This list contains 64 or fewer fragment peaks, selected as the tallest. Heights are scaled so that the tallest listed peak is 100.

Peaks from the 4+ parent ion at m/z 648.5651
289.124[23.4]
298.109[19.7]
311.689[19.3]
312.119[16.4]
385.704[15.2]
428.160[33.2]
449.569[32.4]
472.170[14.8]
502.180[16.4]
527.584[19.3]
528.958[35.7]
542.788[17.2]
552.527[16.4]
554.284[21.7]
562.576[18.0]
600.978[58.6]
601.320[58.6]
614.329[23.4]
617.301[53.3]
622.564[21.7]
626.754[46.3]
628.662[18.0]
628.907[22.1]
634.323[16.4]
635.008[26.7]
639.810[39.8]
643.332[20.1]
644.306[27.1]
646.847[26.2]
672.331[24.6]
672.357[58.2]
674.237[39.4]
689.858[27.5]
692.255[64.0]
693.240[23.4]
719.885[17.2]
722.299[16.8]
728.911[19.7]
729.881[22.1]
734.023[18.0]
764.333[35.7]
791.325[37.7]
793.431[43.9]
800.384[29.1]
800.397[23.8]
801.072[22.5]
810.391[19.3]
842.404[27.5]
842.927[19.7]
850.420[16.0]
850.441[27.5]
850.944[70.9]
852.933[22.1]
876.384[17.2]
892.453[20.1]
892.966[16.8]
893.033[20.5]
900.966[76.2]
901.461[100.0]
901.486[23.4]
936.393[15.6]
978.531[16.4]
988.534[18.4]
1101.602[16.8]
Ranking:
* SSEADW[+15.9949]VTDQLNQINYADHKLK: 40%
Assignments: y5-H2O++ at 311.689 | b5-H2O at 472.170 | y13+++ at 528.958 | y9-NH3++ at 542.788 | y15+++ at 600.978 | precursor-NH3++++ at 644.306 | y11++ at 672.357 | b6-H2O at 674.237 | b6 at 692.255 | y12-H2O++ at 719.885 | y12++ at 728.911 | b7 at 791.325 | y14++ at 850.441 | y15-NH3++ at 892.453 | y15++ at 900.966 | y15++ M+1 at 901.461 | y8 at 988.534 | y9 at 1101.602

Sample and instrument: The sample is from Bos taurus. The proteins underwent trypsin digestion. Which instrument? timsTOF Pro.